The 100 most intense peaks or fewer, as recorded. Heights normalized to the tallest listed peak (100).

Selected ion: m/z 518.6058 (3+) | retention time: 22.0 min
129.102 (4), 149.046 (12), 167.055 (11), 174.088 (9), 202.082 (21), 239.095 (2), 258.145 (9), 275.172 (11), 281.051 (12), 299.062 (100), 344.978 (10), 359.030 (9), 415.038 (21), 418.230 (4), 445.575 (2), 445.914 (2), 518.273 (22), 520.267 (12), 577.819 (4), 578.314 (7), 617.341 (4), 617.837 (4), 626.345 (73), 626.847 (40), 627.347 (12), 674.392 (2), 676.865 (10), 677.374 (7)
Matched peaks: 275.172 y2 +QK, 674.392 y6, 577.819 y11²⁺, 626.345 y12²⁺ +P, 676.865 y13²⁺ +T, 202.082 b2 +NS, 129.102 y1-H2O, 258.145 y2-NH3, 617.341 y12-H2O²⁺, 174.088 a2, 626.847 y12²⁺ iso1, 627.347 y12²⁺ iso2
Possible sequences:
1. NSTPAGSHKVGKDQK [90%]
PTMs: none
Formula: C64H108N22O23
Calculated mass: 1552.7958 Da
Mass error: -0.1 ppm
Cleavages seen: 5 of 14
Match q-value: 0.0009
Organism: Pseudomonas putida
Measured neutral mass: 1552.796 Da

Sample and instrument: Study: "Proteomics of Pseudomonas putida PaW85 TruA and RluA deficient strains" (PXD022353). Biological source: Pseudomonas putida KT2440. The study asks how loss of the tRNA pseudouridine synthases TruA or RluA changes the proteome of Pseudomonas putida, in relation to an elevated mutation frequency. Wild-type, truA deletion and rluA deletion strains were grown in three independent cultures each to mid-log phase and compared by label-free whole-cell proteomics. Digestion was done with trypsin. Spectrometer: LTQ Orbitrap XL.